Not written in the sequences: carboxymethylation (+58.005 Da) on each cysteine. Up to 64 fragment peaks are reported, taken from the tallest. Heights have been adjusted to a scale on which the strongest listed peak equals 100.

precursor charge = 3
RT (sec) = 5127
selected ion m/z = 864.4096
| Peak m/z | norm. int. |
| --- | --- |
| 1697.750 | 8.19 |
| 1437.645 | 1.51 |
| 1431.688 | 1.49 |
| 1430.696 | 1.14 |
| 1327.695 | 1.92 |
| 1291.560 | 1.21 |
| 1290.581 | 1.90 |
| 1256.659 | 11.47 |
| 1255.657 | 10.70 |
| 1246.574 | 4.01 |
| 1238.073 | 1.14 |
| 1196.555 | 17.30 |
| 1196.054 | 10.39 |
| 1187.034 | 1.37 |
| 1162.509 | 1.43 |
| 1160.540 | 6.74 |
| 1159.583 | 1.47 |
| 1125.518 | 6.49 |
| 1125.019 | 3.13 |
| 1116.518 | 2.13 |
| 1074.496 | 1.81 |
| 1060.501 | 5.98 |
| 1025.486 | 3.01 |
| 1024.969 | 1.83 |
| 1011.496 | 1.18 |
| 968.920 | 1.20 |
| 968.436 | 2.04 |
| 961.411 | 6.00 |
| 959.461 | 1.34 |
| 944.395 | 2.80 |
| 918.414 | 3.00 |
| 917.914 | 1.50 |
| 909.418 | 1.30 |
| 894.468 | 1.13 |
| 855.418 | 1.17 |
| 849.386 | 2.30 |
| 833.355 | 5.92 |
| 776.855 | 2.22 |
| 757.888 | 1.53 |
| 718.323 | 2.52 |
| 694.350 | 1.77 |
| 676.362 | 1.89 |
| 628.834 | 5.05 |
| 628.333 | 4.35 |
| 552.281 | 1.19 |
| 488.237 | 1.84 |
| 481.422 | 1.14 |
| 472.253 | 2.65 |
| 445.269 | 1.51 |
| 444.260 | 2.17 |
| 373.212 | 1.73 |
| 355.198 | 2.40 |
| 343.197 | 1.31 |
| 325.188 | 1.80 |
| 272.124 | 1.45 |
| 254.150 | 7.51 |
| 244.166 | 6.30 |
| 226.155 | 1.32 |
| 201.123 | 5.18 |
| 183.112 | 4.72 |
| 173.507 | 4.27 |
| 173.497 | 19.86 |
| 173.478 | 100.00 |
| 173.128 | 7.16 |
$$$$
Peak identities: a2 173.13, b2-H2O 183.11, b2 201.12, y2-H2O 226.16, y2 244.17, b3-H2O 254.15, int(AAE) 272.12, b4-H2O 325.19, b4 343.20, y3-H2O 355.20, y3 373.21, y4 488.24, y6 718.32, y7 833.36, y14^2 849.39, b9 894.47, y15^2 917.91, y15^2 M+1 918.41, y8-NH3 944.40, y8 961.41, y16^2 968.44, y17^2 1024.97, y18^2 1060.50, y9 1074.50, y19-NH3^2 1116.52, y19^2 1125.02, y19^2 M+1 1125.52, y20^2 1160.54, y21-H2O^2 1187.03, y21^2 1196.05, y21^2 M+1 1196.56, y22-NH3^2 1238.07, y22^2 1246.57, y11 1290.58, b13 1430.70, b13 M+1 1431.69, y12 1437.65, y14 1697.75
Likeliest peptide: VTAAEALTHPYFESLQDTEDEPK (confident)
Modifications: none | Elemental formula: C114H171N27O42 | Share of listed intensity explained: 44% | Precursor neutral mass: 2590.207 Da | Stretches of unproven order: P10-Y11, T18-E19, P22-K23

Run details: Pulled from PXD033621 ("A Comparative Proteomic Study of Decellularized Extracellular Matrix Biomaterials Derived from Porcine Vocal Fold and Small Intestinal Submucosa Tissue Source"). The sample was sourced from Sus scrofa. Sample conditions: material: vocal fold; treatment: native (not decellularized). Cleaved with trypsin. The experiment used Orbitrap Fusion as its mass spectrometer.